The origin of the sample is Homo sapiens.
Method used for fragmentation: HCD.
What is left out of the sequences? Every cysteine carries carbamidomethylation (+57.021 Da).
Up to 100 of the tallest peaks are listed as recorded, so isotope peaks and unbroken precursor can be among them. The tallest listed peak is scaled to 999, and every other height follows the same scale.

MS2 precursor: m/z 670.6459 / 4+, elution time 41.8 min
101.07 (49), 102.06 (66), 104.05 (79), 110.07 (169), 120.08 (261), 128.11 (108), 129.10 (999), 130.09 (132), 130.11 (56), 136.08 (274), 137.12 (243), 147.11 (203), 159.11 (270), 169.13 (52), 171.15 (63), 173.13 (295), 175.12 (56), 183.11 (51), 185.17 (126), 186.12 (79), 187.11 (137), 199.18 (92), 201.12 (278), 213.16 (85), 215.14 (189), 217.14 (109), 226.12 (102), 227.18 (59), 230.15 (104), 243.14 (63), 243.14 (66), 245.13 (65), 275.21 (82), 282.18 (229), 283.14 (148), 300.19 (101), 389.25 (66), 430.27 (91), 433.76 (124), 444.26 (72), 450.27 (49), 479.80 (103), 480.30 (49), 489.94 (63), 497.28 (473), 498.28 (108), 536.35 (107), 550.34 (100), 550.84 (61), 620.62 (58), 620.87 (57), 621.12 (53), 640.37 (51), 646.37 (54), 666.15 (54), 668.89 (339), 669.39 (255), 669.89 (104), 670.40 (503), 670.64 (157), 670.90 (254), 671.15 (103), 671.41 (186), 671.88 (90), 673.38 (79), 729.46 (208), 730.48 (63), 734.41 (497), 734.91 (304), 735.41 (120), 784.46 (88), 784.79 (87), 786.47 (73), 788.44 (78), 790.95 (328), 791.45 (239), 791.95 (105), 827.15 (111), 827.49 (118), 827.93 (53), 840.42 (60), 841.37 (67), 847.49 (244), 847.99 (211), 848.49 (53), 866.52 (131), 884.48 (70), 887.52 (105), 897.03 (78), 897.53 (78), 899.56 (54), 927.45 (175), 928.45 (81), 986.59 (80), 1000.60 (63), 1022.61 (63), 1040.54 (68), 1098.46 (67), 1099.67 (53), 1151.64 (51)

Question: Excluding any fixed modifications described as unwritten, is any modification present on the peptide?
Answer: No, none.

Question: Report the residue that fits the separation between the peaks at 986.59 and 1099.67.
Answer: The gap is 113.08, which matches leucine or isoleucine (L/I), residue mass 113.08.

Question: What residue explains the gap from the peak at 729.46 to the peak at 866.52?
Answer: Spacing 137.06 -> histidine (H), residue mass 137.06.

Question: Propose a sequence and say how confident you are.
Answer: VTKTDKTLVLLMGKEGVHGGLINKK
Confidence: 0.99

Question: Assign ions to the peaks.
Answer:
147.11,y1
275.21,y2
389.25,y3
729.46,y7
866.52,y8
433.76,y8 2+
1022.61,y10
1151.64,y11
640.37,y12 2+
668.89,y13 2+
734.41,y14 2+
489.94,y14 3+
790.95,y15 2+
847.49,y16 2+
897.03,y17 2+
784.46,y22 3+
827.15,y23 3+
620.62,y23 4+
201.12,b2
430.27,b4
673.38,b6
887.52,b8
444.26,b8 2+
986.59,b9
1099.67,b10
550.34,b10 2+
129.10,y1-H2O
130.09,y1-NH3
183.11,b2-H2O
173.13,a2
666.15,precursor-H2O 4+
185.17,LV-CO internal
186.12,GK internal
199.18,LL-CO internal
213.16,LV internal
215.14,TL internal
217.14,LM-CO internal
227.18,LL internal
230.15,TK internal
245.13,LM internal
102.06,imm. E
104.05,imm. M
110.07,imm. H
130.11,y1-H2O 13C
550.84,b10 2+ 13C
620.87,y23 4+ 13C
621.12,y23 4+ 13C2
669.39,y13 2+ 13C
669.89,y13 2+ 13C2
734.91,y14 2+ 13C
735.41,y14 2+ 13C2
784.79,y22 3+ 13C
791.45,y15 2+ 13C
791.95,y15 2+ 13C2
827.49,y23 3+ 13C
847.99,y16 2+ 13C
848.49,y16 2+ 13C2
897.53,y17 2+ 13C